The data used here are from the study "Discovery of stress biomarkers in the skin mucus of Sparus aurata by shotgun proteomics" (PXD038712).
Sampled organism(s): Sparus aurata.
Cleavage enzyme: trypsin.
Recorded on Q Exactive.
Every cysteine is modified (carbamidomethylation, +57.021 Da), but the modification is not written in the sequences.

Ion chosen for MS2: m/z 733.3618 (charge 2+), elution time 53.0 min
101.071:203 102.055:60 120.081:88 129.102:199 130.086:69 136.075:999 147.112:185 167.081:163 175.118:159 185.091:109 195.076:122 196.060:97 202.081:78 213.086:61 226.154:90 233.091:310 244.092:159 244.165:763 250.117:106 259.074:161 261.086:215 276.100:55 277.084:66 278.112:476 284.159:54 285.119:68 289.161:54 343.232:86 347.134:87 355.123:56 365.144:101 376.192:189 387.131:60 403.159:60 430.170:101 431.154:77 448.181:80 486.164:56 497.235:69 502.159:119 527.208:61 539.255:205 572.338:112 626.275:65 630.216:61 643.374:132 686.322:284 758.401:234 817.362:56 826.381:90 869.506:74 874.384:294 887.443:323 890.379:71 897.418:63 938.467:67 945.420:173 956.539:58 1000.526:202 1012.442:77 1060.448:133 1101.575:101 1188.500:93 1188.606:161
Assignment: YNSTLEDAGATVPK
Confidence in the match: 99%
Modified residues: none; Precursor mass error: -0.4 ppm; Share of listed intensity explained: 53%; Cleavages seen: 10 of 13; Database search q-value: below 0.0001; Protein match: Envoplakin a (evpla, A0A671YGU6); Protein's organism: Sparus aurata; Neutral mass: 1464.709 Da; Order taken from the database: Y1-N2, G9-T11
Fragment annotation: [(102.055, "imm(E)"), (129.102, "y1-H2O"), (130.086, "y1-NH3"), (136.075, "imm(Y)"), (147.112, "y1"), (202.081, "internal NS"), (226.154, "y2-H2O"), (244.092, "internal DAG"), (244.165, "y2"), (250.117, "a2"), (261.086, "b2-NH3"), (278.112, "b2"), (343.232, "y3"), (347.134, "b3-H2O"), (365.144, "b3"), (448.181, "b4-H2O"), (572.338, "y6"), (643.374, "y7"), (758.401, "y8"), (887.443, "y9"), (1000.526, "y10"), (1101.575, "y11"), (1188.606, "y12")]